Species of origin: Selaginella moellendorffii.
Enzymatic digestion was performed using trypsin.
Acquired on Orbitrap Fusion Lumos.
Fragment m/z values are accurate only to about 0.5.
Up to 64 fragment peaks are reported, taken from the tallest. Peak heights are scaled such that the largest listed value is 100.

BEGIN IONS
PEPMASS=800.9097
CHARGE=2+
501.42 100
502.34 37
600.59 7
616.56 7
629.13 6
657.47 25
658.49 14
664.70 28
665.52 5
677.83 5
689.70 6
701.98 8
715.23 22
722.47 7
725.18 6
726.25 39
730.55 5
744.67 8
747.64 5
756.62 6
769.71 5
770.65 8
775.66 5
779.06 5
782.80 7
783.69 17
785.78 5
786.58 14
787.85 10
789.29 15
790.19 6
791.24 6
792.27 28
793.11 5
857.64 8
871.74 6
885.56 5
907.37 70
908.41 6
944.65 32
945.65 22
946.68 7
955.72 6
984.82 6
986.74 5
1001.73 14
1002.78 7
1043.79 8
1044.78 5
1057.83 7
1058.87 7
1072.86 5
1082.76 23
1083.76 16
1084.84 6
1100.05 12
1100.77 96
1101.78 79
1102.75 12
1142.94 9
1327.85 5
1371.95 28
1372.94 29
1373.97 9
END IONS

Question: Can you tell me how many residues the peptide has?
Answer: 15 residues.

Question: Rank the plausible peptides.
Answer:
1. DVTDLLSAEGVPQEK - 0.98

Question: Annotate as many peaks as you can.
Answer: {"y4": 501.42, "y4 M+1": 502.34, "y5": 600.59, "y6 or b6": 657.47, "b7": 744.67, "y7": 786.58, "p-H2O 2+": 792.27, "y8": 857.64, "y9": 944.65, "y9 M+1": 945.65, "b10": 1001.73, "b10 M+1": 1002.78, "y10": 1057.83, "b11-H2O": 1082.76, "b11-H2O M+1": 1083.76, "b11": 1100.77, "b11 M+1": 1101.78}

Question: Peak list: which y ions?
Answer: y4, y5, y7, y8, y9 and y10.

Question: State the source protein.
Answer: FAD-binding FR-type domain-containing protein (SELMODRAFT_443172, D8RZ85), residues 291 to 305; it is shared, with other genes numbering 2.

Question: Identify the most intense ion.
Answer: m/z 501.42 is due to y4, that is, the last 4 residues (PQEK), charge 1+.

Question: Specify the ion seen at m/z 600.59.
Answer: Assignment for m/z 600.59: y5, i.e. the last 5 residues (VPQEK), charge 1+.